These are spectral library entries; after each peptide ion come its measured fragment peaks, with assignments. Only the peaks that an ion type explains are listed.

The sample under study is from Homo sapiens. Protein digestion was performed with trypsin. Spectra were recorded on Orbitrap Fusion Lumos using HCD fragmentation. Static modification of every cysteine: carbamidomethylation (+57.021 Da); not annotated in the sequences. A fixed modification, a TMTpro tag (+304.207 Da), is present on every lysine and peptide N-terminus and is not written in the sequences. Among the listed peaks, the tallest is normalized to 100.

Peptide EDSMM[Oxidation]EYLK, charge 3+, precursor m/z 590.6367
<peaks>
'1043.4348','9' b6
'979.4371','5' b6-64
'915.3950','7' b5 M+1
'914.3914','7' b5
'856.5096','6' y4
'767.3570','48' b4
'749.3464','6' b4-18
'739.3616','9' a4
'727.4678','13' y3
'636.3167','42' b3
'618.3057','12' b3-18
'564.4045','56' y2
'549.2846','15' b2
'451.3203','100' y1
'305.2143','11' whole tag
'136.0757','46' imm(Y)
</peaks>
Conf.: secure

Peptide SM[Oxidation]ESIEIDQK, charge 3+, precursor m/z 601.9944
<peaks>
'997.4844','74' b6
'969.4895','6' a6
'936.5331','18' y5
'933.4858','31' b6-64
'918.5227','8' y5-18
'868.4418','33' b5
'850.4309','7' b5-18
'840.4468','11' a5
'807.4905','31' y4
'804.4431','11' b5-64
'755.3575','89' b4
'737.3469','58' b4-18
'727.3625','7' a4
'694.4066','100' y3
'691.3594','19' b4-64
'677.3807','8' y3-17
'676.3960','7' y3-18
'668.3255','50' b3
'640.3309','5' a3
'604.3272','10' b3-64
'579.3796','54' y2
'562.3528','35' y2-17
'561.3690','6' y2-18
'539.2829','32' b2
'451.3206','93' y1
'392.2470','15' b1
'339.1933','5' y3-17^2
'305.2146','14' whole tag
'281.6798','13' y2-17^2
'244.0929','5' internal DQ
'243.1340','12' internal IE
'215.1391','15' internal IE-28
'201.1233','4' internal SI
'173.1284','8' internal SI-28
</peaks>
Conf.: secure

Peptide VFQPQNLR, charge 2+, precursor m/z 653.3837
<peaks>
'1018.5663','17' b6
'904.5216','8' b5
'902.4847','79' y7
'755.4152','16' y6
'679.4105','100' b3
'651.4152','17' a3
'627.3578','52' y5
'610.3314','44' y5-17
'551.3522','39' b2
'453.2459','13' internal PQNL
'404.2835','72' b1
'402.2449','6' y3
'385.2195','21' y3-17
'376.2882','32' a1
'340.1618','19' internal PQN
'305.2146','25' whole tag
'288.2033','8' y2
'271.1766','5' y2-17
'175.1189','58' y1
'158.0924','8' y1-17
'120.0810','13' imm(F)
</peaks>
Conf.: secure

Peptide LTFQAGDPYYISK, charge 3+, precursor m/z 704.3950
<peaks>
'1298.6760','6' b9 M+1
'1297.6735','5' b9
'1074.6145','7' y6
'1037.5585','91' b7
'1020.5360','4' b7-17
'977.5633','4' y5
'922.5310','11' b6
'865.5103','13' b5
'814.4998','29' y4
'794.4733','26' b4
'766.4796','4' a4
'666.4149','23' b3
'651.4365','56' y3
'648.4045','5' b3-18
'638.4190','4' a3
'538.3526','100' y2
'519.3468','30' b2
'501.3360','10' b2-18
'451.3206','32' y1
'424.1867','16' internal PYY
'418.2992','20' b1
'390.3038','4' a1
'305.2143','7' whole tag
'276.1344','5' internal FQ
'261.1234','24' internal PY
'244.0928','7' internal AGD
'233.1284','62' internal PY-28
'136.0758','27' imm(Y)
'120.0809','16' imm(F)
</peaks>
Conf.: secure

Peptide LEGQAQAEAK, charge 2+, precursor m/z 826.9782
<peaks>
'1235.6570','64' y9
'1218.6326','7' y9-17
'1217.6471','9' y9-18
'1202.6356','60' b9
'1131.5978','100' b8
'1106.6136','79' y8
'1103.6018','9' a8
'1049.5907','11' y7
'1032.5629','6' y7-17
'1002.5551','60' b7
'931.5179','91' b6
'921.5334','58' y6
'903.5228','19' y6-18
'850.4966','43' y5
'833.4711','8' y5-17
'832.4865','7' y5-18
'818.4662','52' parent-17^2
'817.9734','35' parent-18^2
'803.4592','67' b5
'775.4645','9' a5
'732.4222','87' b4
'722.4381','78' y4
'704.4276','23' y4-18
'651.4009','61' y3
'633.3897','5' y3-18
'604.3635','26' b3
'547.3419','82' b2
'522.3582','94' y2
'519.3458','10' a2
'451.3207','90' y1
'418.2991','92' b1
'390.3041','38' a1
'305.2146','52' whole tag
</peaks>
Conf.: secure